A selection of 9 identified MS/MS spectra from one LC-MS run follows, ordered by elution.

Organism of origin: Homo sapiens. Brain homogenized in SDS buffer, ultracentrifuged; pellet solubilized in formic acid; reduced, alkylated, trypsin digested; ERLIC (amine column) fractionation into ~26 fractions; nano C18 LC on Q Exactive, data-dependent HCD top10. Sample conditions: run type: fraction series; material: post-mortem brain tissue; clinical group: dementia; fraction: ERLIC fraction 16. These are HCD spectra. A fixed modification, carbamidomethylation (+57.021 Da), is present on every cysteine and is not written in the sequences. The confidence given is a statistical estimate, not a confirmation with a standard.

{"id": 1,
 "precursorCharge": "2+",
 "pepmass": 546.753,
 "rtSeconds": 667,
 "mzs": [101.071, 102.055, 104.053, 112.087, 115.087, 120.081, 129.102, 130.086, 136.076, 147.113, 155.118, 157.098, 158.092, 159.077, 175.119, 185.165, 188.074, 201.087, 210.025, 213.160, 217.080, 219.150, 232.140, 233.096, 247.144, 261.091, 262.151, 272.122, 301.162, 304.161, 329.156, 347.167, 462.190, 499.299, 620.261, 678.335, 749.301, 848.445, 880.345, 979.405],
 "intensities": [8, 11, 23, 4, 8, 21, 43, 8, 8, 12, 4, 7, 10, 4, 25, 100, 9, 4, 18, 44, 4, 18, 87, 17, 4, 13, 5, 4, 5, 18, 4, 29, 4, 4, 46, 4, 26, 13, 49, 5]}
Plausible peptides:
1. LVMEGTDDGR (0.99)
Fragment assignments: imm(E) (102.055), imm(M) (104.053), imm(R-NH3) (112.087), y1-NH3 (158.092), int(GT) (159.077), y1 (175.119), a2 (185.165), b2 (213.160), int(TD) (217.080), y2 (232.140), int(ME-CO) (233.096), int(ME) (261.091), y3-H2O (329.156), y3 (347.167), y4 (462.190), y6 (620.261), y7 (749.301), y8 (880.345), y9 (979.405)

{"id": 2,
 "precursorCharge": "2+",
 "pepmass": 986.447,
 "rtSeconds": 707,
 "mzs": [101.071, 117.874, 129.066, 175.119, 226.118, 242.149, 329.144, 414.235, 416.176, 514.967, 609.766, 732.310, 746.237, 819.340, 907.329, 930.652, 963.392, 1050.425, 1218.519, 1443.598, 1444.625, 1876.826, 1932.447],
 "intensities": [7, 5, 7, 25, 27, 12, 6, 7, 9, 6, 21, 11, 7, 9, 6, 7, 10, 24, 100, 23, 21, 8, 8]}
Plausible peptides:
1. IAGAESPQPASGSSPSEEDR (0.90)
Fragment assignments: imm(Q) (101.071), int(AG) (129.066), y1 (175.119), int(PQ) (226.118), b3 (242.149), int(AGAE) (329.144), y12(2+) (609.766), y6 (732.310), y7 (819.340), y9 (963.392), y10 (1050.425), y12 (1218.519), y14 (1443.598)

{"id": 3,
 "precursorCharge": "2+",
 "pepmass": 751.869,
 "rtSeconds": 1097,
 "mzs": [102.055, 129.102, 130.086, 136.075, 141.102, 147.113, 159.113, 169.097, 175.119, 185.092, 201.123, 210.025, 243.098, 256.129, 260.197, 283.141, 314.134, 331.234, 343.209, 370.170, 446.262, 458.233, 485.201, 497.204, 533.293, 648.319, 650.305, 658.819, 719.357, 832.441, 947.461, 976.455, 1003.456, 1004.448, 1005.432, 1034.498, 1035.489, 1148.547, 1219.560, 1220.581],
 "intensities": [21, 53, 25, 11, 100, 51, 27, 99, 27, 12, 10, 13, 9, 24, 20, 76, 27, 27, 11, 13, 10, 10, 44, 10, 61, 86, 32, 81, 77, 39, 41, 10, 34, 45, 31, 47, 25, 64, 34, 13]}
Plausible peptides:
1. VSPANSDLAN(+0.98)SDALK (0.99)
Fragment assignments: y1-H2O (129.102), y1-NH3 (130.086), y1 (147.113), a2 (159.113), b2-H2O (169.097), int(SP) (185.092), int(SPA) (256.129), y2 (260.197), int(PAN) (283.141), y3 (331.234), int(SPAN) (370.170), y4 (446.262), int(PANSD) (485.201), y5 (533.293), y6 (648.319), y13-NH3(2+) (650.305), y13(2+) (658.819), y7 (719.357), y8 (832.441), y9 (947.461), y10 (1034.498), y11 (1148.547)

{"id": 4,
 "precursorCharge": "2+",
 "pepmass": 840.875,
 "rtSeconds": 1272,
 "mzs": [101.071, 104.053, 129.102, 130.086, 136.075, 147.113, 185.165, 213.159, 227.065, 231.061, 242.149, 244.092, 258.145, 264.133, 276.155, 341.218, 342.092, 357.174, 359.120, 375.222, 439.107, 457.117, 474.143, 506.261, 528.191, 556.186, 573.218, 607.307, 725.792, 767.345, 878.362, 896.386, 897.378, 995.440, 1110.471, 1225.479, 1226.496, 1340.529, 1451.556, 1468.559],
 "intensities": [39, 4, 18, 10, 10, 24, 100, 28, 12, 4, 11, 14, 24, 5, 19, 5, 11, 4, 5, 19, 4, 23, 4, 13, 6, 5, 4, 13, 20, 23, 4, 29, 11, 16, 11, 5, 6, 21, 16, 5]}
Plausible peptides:
1. VIQDDDVECTMVEK (0.99)
Fragment assignments: imm(Q) (101.071), imm(M) (104.053), y1-H2O (129.102), y1-NH3 (130.086), y1 (147.113), a2 (185.165), b2 (213.159), int(DD) (231.061), int(IQ) (242.149), int(QD) (244.092), y2-H2O (258.145), y2 (276.155), b3 (341.218), int(IQD) (357.174), int(QDD) (359.120), y3 (375.222), int(QDDD) (474.143), y4 (506.261), y5 (607.307), y12-H2O(2+) (725.792), y6 (767.345), y7-H2O (878.362), y7 (896.386), b8-NH3 (897.378), y8 (995.440), y9 (1110.471), y11 (1340.529), y12-NH3 (1451.556)

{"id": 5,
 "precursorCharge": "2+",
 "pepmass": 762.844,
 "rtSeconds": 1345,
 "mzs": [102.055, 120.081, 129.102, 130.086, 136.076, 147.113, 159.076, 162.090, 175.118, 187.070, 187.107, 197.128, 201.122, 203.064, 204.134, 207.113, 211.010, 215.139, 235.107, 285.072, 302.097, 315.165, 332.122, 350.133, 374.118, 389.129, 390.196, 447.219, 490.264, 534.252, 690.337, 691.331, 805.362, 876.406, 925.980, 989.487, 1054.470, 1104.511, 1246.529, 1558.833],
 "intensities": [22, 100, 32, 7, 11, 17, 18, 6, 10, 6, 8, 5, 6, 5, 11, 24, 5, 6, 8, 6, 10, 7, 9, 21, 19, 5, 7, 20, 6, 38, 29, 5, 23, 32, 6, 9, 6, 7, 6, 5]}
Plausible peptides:
1. FSDADLADGVSGGEGK (0.99)
Fragment assignments: imm(E) (102.055), imm(F) (120.081), y1-H2O (129.102), y1-NH3 (130.086), y1 (147.113), int(DA-CO) (159.076), int(DA) (187.070), y2-NH3 (187.107), int(SD) (203.064), y2 (204.134), a2 (207.113), b2 (235.107), int(DAD) (302.097), y3-H2O (315.165), b3-H2O (332.122), b3 (350.133), int(SDAD) (389.129), y4 (390.196), y5 (447.219), y6 (534.252), y8 (690.337), y9 (805.362), y10 (876.406), y11 (989.487), y12 (1104.511)

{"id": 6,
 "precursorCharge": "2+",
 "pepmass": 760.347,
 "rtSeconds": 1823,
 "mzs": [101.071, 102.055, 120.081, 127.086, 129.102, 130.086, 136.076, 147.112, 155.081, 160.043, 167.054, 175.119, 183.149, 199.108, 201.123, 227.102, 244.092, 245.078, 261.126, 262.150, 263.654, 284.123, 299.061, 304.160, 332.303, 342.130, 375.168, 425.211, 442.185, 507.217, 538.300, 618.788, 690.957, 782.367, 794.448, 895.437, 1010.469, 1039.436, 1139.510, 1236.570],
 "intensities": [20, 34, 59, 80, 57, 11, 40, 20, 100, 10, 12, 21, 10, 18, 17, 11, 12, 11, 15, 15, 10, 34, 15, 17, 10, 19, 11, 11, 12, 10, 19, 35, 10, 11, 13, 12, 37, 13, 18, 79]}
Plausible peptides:
1. GPEPEDLEDLYSR (0.99)
Fragment assignments: imm(E) (102.055), a2 (127.086), imm(Y) (136.076), b2 (155.081), y1 (175.119), int(PE-CO) (199.108), int(PE) (227.102), int(ED) (245.078), y2 (262.150), b3 (284.123), int(PED) (342.130), y3 (425.211), y4 (538.300), y10(2+) (618.788), y6 (782.367), y7 (895.437), y8 (1010.469), y9 (1139.510), y10 (1236.570)

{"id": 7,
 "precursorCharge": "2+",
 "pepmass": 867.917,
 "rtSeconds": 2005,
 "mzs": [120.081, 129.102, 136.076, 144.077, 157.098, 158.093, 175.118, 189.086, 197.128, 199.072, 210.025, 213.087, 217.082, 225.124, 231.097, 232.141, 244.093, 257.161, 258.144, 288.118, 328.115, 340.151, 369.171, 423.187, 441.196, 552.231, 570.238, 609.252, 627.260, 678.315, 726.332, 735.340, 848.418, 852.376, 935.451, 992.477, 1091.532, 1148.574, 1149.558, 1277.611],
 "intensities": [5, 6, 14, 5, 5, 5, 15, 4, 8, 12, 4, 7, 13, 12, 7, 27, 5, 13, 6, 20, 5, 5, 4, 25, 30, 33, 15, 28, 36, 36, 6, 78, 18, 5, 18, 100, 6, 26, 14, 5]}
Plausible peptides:
1. QLDTEGVGSLGPGYEGR (0.99)
Fragment assignments: int(GV-CO) (129.102), imm(Y) (136.076), int(GV) (157.098), y1-NH3 (158.093), y1 (175.118), int(DT-CO) (189.086), int(DT-H2O) (199.072), int(TE-H2O) (213.087), int(DT) (217.082), b2-NH3 (225.124), int(TE) (231.097), y2 (232.141), int(GSL) (258.144), int(TEG) (288.118), b3-NH3 (340.151), b4-NH3 (441.196), b5-NH3 (570.238), b6-NH3 (627.260), y6 (678.315), b7-NH3 (726.332), y7 (735.340), y8 (848.418), y9 (935.451), y10 (992.477), y11 (1091.532), y12 (1148.574), y13 (1277.611)

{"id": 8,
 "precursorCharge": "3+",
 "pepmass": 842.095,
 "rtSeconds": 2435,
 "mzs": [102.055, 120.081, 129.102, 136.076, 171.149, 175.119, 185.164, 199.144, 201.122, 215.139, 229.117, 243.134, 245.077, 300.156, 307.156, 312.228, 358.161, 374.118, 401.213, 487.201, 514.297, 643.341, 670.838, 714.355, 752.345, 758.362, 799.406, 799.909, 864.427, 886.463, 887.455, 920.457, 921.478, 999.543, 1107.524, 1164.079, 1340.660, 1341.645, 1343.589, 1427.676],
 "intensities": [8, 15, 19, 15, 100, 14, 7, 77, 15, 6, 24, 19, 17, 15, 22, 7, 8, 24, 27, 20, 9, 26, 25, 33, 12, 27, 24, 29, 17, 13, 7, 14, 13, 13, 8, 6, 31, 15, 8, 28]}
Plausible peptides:
1. VVLDEELEGISPDELKDELPER (0.99)
Fragment assignments: imm(E) (102.055), a2 (171.149), y1 (175.119), b2 (199.144), int(IS) (201.122), int(EL-CO) (215.139), int(LD) (229.117), int(EL) (243.134), int(DE) (245.077), int(LEG) (300.156), b3 (312.228), int(LDE) (358.161), int(DEE) (374.118), y3 (401.213), int(LDEE) (487.201), y4 (514.297), y5 (643.341), y11(2+) (670.838), y12(2+) (714.355), y6 (758.362), y14(2+) (799.406), y14(2+) M+1 (799.909), y7 (886.463), y16(2+) (920.457), y8 (999.543), y11 (1340.660)

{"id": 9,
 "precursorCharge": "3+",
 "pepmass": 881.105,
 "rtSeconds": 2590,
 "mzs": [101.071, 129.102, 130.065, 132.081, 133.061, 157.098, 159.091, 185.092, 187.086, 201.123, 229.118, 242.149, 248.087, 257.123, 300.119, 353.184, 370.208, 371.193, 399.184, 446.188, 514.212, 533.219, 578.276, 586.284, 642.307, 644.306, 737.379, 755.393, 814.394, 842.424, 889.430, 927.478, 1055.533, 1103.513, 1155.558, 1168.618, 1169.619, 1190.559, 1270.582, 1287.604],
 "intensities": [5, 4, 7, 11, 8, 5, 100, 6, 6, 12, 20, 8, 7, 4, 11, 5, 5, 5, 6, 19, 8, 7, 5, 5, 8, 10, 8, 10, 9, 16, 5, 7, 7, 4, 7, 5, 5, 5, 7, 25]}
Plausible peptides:
1. VELSEQQLQLWPSDVDKLSPTDN (0.99)
Fragment assignments: imm(Q) (101.071), y1 (133.061), int(PS-CO) (157.098), imm(W) (159.091), int(PS) (185.092), a2 (201.123), b2 (229.118), int(QL) (242.149), y2 (248.087), int(QQ) (257.123), int(PSD) (300.119), int(QQL) (370.208), int(PSDV) (399.184), y4 (446.188), int(PSDVD) (514.212), y5 (533.219), int(PSDVDK) (642.307), y12(2+) (644.306), b7 (814.394), y8 (889.430), b8 (927.478), b9 (1055.533), y10 (1103.513), b10 (1168.618), b10 M+1 (1169.619), y11 (1190.559), y12-NH3 (1270.582), y12 (1287.604)